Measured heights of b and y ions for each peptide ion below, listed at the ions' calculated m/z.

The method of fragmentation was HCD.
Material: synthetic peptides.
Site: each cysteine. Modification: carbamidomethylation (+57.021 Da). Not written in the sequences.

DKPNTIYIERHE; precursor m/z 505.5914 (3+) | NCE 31
'148.0604': 5 y1
'221.1139': 2 y3++
'244.1292': 12 b2
'278.6399': 3 b5++
'285.1194': 8 y2
'285.6352': 1 y4++
'335.1819': 1 b6++
'342.1772': 7 y5++
'423.7089': 17 y6++
'441.2205': 14 y3
'455.2249': 3 b4
'473.2556': 1 b8++
'480.2509': 3 y7++
'530.7747': 4 y8++
'537.7769': 2 b9++
'556.2725': 31 b5
'570.2631': 42 y4
'587.7962': 11 y9++
'636.3226': 84 y10++
'669.3566': 12 b6
'683.3471': 52 y5
'684.3569': 18 b11++
'700.3701': 2 y11++
'832.4199': 6 b7
'846.4105': 100 y6
'959.4945': 12 y7
'1060.5422': 15 y8
'1174.5851': 7 y9

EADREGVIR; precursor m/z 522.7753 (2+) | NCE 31
'175.1190': 100 y1
'201.0870': 5 b2
'288.2030': 9 y2
'365.2219': 84 y6++
'422.7354': 7 y7++
'444.2929': 29 y4
'458.2540': 69 y8++
'472.2150': 7 b4
'573.3355': 17 y5
'601.2576': 12 b5
'658.2791': 3 b6
'757.3475': 22 b7
'870.4316': 34 b8

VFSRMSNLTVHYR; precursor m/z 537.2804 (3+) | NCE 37
'175.1190': 68 y1
'238.1242': 33 y3++
'247.1441': 6 b2
'287.6584': 4 y4++
'338.1823': 49 y2
'475.2412': 85 y3
'490.2773': 3 b4
'574.3096': 79 y4
'675.3573': 89 y5
'682.3486': 60 y11++
'708.3497': 17 b6
'755.8828': 100 y12++
'788.4413': 12 y6
'822.3927': 94 b7
'902.4843': 6 y7
'935.4767': 19 b8
'989.5163': 6 y8
'1036.5244': 14 b9
'1120.5568': 4 y9

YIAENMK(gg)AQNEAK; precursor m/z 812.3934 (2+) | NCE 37
'147.1128': 24 y1
'218.1499': 34 y2
'277.1547': 85 b2
'347.1925': 12 y3
'348.1918': 21 b3
'461.2354': 38 y4
'517.2584': 6 y8++
'589.2940': 33 y5
'591.2773': 4 b5
'660.3311': 100 y6
'722.3178': 7 b6
'902.4690': 47 y7
'1033.5095': 23 y8
'1147.5525': 20 y9
'1276.5950': 11 y10
'1347.6321': 28 y11

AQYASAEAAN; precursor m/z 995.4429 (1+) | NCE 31
'133.0608': 9 y1
'200.1030': 100 b2
'204.0979': 17 y2
'275.1350': 13 y3
'363.1663': 100 b3
'434.2034': 53 b4
'521.2354': 19 b5
'592.2725': 32 b6
'721.3151': 41 b7
'792.3522': 38 b8

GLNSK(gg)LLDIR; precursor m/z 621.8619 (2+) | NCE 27
'171.1128': 12 b2
'175.1190': 20 y1
'285.1557': 11 b3
'288.2030': 100 y2
'372.1878': 5 b4
'403.2299': 42 y3
'436.2716': 3 y6++
'479.7876': 19 y7++
'516.3140': 33 y4
'536.8091': 53 y8++
'593.3511': 16 y9++
'614.3256': 11 b5
'629.3981': 57 y5
'727.4097': 16 b6
'840.4938': 18 b7
'871.5359': 24 y6
'955.5207': 28 b8
'958.5680': 43 y7
'1068.6047': 8 b9
'1072.6110': 26 y8